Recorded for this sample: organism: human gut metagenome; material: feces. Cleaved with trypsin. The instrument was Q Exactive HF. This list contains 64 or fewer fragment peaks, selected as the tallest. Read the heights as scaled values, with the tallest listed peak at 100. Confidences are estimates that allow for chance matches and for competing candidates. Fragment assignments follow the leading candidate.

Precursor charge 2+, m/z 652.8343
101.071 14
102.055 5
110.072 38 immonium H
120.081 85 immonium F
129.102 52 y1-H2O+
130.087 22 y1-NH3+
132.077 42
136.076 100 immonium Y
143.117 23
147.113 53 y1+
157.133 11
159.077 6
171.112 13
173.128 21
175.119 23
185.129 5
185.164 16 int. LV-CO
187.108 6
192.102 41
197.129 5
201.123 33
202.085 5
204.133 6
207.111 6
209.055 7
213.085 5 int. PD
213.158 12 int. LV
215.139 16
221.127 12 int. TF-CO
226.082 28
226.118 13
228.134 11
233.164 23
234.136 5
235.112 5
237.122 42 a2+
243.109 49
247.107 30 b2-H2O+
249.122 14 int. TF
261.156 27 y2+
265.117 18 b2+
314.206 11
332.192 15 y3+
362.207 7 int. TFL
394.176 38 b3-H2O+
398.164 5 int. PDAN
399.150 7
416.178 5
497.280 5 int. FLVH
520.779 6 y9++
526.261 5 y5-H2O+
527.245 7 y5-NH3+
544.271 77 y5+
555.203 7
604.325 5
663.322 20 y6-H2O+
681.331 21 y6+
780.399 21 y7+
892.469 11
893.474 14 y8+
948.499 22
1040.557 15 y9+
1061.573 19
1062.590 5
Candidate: YTFLVHPDANK
Estimated probability: 99%
Precursor mass error: -1.6 ppm
Matched intensity: 60%
Backbone bonds with an ion: 8 of 10
Measured neutral mass: 1303.654 Da
Order taken from the database: Y1-T2, P7-D8